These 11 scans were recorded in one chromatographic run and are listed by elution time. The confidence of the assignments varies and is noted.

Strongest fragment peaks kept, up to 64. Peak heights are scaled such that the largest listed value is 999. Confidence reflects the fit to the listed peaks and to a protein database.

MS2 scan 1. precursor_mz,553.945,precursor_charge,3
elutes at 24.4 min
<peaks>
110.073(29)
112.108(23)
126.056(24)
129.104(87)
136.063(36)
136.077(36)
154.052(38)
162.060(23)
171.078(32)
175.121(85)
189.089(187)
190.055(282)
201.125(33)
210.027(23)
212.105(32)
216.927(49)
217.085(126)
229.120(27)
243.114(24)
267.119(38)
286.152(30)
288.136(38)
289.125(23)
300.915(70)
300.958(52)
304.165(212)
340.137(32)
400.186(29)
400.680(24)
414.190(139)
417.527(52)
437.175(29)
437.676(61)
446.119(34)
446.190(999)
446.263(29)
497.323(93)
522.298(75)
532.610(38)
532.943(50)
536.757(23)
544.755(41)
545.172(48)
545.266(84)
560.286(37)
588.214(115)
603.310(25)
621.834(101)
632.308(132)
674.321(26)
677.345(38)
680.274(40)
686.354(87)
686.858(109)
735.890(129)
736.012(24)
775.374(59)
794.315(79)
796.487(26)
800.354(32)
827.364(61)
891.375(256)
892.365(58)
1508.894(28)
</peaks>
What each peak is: {"y1": 175.12, "y4": 497.32, "y7": 796.49, "y11(2+)": 621.83, "y12(2+)": 686.35, "y13(2+)": 735.89, "b1": 190.06, "b2": 289.13, "y12-18(2+)": 677.35, "a1": 162.06, "prec-64(3+)": 532.61, "prec-64(3+) iso1": 532.94, "y12(2+) iso1": 686.86}
Possible peptides:
1. [+42.0106]-M[+15.9949]VETTEDGNKPPKR (high)
Chemical formula: C68H114N20O26S; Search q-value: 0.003

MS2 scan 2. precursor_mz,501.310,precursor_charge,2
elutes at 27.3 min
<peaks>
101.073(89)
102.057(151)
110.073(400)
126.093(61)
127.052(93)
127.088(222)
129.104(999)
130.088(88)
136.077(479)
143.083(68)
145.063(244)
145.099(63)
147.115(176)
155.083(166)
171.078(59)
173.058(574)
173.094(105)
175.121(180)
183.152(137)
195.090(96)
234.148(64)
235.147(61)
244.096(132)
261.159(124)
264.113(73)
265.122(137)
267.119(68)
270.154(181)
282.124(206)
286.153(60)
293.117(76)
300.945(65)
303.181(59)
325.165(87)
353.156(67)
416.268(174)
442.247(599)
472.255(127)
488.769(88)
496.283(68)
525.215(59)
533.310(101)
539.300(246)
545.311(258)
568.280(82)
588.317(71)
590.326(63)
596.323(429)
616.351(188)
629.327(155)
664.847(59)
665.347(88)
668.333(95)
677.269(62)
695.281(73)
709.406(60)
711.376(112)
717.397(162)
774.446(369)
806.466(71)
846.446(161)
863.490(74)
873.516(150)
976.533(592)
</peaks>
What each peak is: {"y1": 147.12, "y2": 261.16, "y7": 774.45, "y8": 873.52, "y1-17": 130.09}
Possible peptides:
1. KVAIETVNK (high)
Chemical formula: C44H80N12O14; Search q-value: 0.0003

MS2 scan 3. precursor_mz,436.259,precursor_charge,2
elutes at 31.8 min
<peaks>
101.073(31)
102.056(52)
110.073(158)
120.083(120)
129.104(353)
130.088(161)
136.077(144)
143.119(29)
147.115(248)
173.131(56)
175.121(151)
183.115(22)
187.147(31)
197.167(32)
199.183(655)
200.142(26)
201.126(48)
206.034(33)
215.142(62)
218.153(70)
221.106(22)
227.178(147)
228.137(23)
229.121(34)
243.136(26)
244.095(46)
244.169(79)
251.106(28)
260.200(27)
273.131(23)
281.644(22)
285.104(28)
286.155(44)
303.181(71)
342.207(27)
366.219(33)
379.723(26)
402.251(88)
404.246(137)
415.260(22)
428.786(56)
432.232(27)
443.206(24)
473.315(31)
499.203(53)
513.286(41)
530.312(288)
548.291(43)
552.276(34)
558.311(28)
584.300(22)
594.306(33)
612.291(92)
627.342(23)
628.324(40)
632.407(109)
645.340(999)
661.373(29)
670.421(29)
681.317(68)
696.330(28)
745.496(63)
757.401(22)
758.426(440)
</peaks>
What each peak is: {"y1": 175.12, "y2": 303.18, "y3": 402.25, "y4": 530.31, "y5": 645.34, "y6": 758.43, "b2": 227.18, "b3": 342.21, "y2-17": 286.16, "y4-17": 513.29, "a2": 199.18, "int QV-28": 200.14, "int LD-28": 201.13, "int QV": 228.14, "int LD": 229.12, "int DQ": 244.10, "imm Q": 101.07}
Possible peptides:
1. ILDQVQR (very high)
Chemical formula: C37H66N12O12; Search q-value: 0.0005

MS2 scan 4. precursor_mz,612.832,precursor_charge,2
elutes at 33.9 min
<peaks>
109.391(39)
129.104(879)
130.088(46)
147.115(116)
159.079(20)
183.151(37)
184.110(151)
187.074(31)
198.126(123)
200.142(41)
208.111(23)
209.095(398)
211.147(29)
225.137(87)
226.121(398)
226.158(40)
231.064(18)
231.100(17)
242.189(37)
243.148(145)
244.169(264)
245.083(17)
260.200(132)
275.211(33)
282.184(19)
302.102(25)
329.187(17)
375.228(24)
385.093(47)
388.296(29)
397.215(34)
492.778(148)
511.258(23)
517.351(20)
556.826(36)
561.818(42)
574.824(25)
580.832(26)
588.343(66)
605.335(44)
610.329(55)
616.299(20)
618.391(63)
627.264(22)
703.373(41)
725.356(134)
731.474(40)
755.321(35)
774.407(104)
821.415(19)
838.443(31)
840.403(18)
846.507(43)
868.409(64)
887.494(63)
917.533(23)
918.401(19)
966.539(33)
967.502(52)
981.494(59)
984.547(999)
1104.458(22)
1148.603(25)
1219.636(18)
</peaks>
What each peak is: {"y1": 147.12, "y2": 244.17, "b5": 627.26, "b6": 755.32, "b7": 868.41, "b8": 981.49, "y1-18": 129.10, "y1-17": 130.09, "y2-18": 226.16, "prec-64(2+)": 580.83}
Possible peptides:
1. NM[+15.9949]EHVQIIPK (high)
Chemical formula: C53H89N15O16S; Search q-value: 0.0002

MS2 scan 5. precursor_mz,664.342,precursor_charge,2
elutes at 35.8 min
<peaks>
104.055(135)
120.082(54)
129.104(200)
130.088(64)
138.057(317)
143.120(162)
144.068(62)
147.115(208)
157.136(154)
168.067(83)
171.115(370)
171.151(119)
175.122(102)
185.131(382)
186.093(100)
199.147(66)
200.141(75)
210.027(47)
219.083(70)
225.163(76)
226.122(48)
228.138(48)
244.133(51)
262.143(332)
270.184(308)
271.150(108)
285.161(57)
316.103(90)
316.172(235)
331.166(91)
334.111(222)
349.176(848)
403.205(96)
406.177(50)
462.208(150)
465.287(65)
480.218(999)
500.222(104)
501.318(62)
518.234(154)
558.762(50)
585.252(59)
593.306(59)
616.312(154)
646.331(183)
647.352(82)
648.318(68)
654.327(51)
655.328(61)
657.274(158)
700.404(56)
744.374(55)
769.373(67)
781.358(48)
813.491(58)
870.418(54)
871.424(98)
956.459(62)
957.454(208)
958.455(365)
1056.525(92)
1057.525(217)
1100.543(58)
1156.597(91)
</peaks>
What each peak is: {"y1": 175.12, "y6": 616.31, "y7": 744.37, "y10": 1100.54, "b2": 228.14, "a2": 200.14}
Possible peptides:
1. NLNELQPAEGSR (high)
Chemical formula: C54H90N18O21; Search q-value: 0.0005

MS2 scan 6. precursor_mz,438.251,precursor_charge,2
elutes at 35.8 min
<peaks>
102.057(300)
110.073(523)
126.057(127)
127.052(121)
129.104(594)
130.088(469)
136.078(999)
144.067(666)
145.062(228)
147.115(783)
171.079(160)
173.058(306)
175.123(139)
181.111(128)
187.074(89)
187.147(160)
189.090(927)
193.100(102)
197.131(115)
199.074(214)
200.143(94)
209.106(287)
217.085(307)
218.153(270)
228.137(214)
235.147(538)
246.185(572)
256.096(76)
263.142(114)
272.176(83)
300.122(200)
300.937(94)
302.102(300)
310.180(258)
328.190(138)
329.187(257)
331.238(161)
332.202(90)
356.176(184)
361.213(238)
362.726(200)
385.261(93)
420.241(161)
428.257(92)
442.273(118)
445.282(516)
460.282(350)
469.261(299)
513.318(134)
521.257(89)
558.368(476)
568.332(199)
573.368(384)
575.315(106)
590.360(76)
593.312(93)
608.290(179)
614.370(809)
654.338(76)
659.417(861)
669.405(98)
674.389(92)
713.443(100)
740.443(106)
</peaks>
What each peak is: {"y1": 147.12, "y2": 218.15, "y3": 331.24, "y4": 445.28, "y5": 558.37, "y6": 659.42, "b2": 217.09, "y1-18": 129.10, "y1-17": 130.09, "y2-18": 200.14, "y4-17": 428.26, "b2-18": 199.07, "b3-18": 300.12, "a2": 189.09, "int TIN": 329.19, "int TINL": 442.27}
Possible peptides:
1. DTTINLAK (very high)
Chemical formula: C37H66N10O14; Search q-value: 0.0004

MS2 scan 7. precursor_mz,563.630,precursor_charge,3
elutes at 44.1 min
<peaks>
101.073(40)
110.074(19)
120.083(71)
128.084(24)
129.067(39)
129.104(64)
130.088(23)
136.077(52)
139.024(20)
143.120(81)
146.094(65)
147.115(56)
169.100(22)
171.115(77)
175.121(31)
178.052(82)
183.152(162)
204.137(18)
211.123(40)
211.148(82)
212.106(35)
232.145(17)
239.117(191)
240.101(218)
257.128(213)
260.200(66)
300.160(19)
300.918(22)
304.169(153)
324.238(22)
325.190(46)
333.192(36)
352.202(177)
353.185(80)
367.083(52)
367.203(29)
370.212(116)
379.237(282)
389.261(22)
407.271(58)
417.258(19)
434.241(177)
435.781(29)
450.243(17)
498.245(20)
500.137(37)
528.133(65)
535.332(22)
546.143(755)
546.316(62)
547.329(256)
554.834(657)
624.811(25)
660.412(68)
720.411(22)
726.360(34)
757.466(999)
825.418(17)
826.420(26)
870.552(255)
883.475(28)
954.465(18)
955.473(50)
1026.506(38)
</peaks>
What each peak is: {"y1": 147.12, "y6": 726.36, "y1-18": 129.10, "y1-17": 130.09, "b2-18": 240.10, "a1": 101.07, "imm H": 110.07, "imm Y": 136.08}
Possible peptides:
1. QEALVDGHLSTDIYK (low)

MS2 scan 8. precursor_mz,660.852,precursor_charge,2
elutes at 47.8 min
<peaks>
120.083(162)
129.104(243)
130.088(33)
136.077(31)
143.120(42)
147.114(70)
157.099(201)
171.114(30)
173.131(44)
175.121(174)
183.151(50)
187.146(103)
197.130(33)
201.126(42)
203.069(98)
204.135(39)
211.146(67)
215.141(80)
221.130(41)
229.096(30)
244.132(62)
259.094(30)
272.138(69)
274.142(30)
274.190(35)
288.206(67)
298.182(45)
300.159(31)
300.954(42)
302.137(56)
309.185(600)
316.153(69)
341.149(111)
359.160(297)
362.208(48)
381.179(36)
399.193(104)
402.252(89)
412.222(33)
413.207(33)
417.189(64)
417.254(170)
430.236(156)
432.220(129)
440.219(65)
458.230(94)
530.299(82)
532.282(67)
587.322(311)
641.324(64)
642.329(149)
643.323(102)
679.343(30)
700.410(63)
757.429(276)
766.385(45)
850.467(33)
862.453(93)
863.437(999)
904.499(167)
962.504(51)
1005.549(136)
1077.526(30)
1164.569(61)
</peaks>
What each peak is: {"y1": 147.11, "y2": 204.14, "y4": 362.21, "y6": 530.30, "y7": 587.32, "y8": 700.41, "y9": 757.43, "y10": 904.50, "y11": 1005.55, "b2": 203.07, "b3": 316.15, "y1-18": 129.10, "y1-17": 130.09, "b4-18": 399.19, "imm F": 120.08}
Possible peptides:
1. SDITFGIGPAGTGK (very high)
Chemical formula: C58H93N15O20; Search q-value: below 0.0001
Probably mixed in: GVSDVPSFNEIR [z=2] - b2 157.10, y1 175.12, b3 244.13, y2 288.21, b4 359.16, b5 458.23, y7 862.45

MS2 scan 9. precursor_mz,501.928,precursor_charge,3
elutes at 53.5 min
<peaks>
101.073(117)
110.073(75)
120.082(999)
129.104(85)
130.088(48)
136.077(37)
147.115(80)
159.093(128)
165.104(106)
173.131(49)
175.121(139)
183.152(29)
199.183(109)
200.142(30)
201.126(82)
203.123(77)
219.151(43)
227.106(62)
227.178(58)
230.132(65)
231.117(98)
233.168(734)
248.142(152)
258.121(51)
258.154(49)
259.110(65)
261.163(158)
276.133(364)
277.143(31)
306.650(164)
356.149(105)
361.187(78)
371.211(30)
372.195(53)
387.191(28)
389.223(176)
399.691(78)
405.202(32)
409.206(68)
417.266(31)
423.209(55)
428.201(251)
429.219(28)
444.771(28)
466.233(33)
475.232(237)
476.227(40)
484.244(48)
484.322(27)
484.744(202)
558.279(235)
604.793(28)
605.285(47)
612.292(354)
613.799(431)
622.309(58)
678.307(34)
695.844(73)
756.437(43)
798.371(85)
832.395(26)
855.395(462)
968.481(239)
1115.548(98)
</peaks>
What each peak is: {"y1": 175.12, "y3": 361.19, "y4": 475.23, "y5": 612.29, "y5(2+)": 306.65, "y6": 798.37, "y6(2+)": 399.69, "y7": 855.40, "y7(2+)": 428.20, "y8": 968.48, "y8(2+)": 484.74, "y9": 1115.55, "y9(2+)": 558.28, "y10(2+)": 622.31, "y11(2+)": 695.84, "b2": 261.16, "b3": 389.22, "y8-17(2+)": 476.23, "y10-17(2+)": 613.80, "b3-18": 371.21, "b3-17": 372.20, "a2": 233.17, "int FQF": 423.21, "imm Q": 101.07, "imm H": 110.07, "imm F": 120.08, "imm W": 159.09}
Possible peptides:
1. LFQFLGWHNGER (very high)
Chemical formula: C71H98N20O17; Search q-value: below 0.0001

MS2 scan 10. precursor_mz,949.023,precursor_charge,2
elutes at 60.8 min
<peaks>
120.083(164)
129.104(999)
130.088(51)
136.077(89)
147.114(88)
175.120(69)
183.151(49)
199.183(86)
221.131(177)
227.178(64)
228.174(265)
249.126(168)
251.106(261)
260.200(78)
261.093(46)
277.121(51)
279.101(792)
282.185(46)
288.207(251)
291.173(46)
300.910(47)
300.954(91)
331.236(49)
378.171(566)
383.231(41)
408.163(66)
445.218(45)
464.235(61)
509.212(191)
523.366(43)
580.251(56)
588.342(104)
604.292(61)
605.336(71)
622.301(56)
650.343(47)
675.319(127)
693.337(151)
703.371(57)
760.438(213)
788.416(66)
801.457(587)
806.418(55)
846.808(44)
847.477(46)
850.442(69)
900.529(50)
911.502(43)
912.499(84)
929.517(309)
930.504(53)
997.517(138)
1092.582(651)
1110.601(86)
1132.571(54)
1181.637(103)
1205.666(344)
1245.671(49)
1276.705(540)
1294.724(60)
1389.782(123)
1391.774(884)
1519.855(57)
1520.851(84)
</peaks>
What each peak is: {"y1": 147.11, "y2": 260.20, "y3": 331.24, "y5": 588.34, "y6": 703.37, "y7": 850.44, "y8": 997.52, "y9": 1110.60, "y10": 1181.64, "y11": 1294.72, "y12": 1391.77, "y13": 1519.86, "y13(2+)": 760.44, "b2": 279.10, "b3": 378.17, "b8": 900.53, "y1-18": 129.10, "y1-17": 130.09, "y9-18": 1092.58, "y11-18": 1276.71, "y14-17(2+)": 801.46, "b2-18": 261.09, "a2": 251.11, "int VK": 228.17, "int PIA": 282.19, "imm F": 120.08, "imm Y": 136.08, "y13 iso1": 1520.85}
Possible peptides:
1. DYVKPIAIFFDQEALK (very high)
Chemical formula: C91H137N19O25; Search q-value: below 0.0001
Probably mixed in: TFEMIALYQPVTTDLR [z=2] - y1 175.12, b2 249.13, y2 288.21, b4 509.21, y5 605.34, b5 622.30, b6 693.34, b7 806.42, y8 929.52, y10 1205.67, y12 1389.78

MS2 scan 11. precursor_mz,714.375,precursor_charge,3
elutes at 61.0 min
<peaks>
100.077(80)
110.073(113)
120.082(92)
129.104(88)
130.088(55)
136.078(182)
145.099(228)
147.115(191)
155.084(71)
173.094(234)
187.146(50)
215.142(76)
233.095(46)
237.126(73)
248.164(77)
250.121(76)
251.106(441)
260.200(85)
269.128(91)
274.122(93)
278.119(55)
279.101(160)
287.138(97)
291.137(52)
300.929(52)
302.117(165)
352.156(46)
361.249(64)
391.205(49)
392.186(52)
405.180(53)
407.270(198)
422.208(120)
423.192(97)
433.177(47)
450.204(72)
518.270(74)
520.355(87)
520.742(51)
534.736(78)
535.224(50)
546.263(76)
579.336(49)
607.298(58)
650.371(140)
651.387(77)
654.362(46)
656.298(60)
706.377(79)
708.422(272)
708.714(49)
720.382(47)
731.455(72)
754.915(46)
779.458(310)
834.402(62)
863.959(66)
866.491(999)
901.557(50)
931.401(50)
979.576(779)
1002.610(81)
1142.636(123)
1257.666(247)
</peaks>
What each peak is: {"y1": 147.12, "y2": 248.16, "y3": 361.25, "y6": 731.46, "y8": 901.56, "y9": 1002.61, "y15(2+)": 863.96, "b2": 302.12, "b7": 931.40, "b8(2+)": 534.74, "b11(2+)": 656.30, "y1-18": 129.10, "y1-17": 130.09, "y12-18(2+)": 654.36, "a2": 274.12, "imm H": 110.07, "imm Y": 136.08}
Possible peptides:
1. DWIHTYDHATAVWAILTK (very high)
Chemical formula: C101H145N25O27; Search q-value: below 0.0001
Probably mixed in: ATNYLSAGMIFLK [z=2] - b2 173.09, y2 260.20, b3 287.14, y3 407.27, b4 450.20, y4 520.36, y6 708.42, y7 779.46, y8 866.49, y9 979.58, y10 1142.64

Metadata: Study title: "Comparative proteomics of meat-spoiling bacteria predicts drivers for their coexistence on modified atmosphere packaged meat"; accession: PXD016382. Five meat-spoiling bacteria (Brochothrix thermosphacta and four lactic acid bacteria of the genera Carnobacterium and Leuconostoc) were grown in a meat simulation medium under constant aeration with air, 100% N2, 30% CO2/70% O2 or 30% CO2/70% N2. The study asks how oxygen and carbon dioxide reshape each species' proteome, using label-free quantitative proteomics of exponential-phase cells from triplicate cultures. Recorded for this sample: material: bacterial cells; medium: meat simulation medium; time: exponential growth phase. Enzyme used for proteolysis: trypsin. Spectra were acquired by HCD fragmentation; the instrument was Q Exactive HF-X.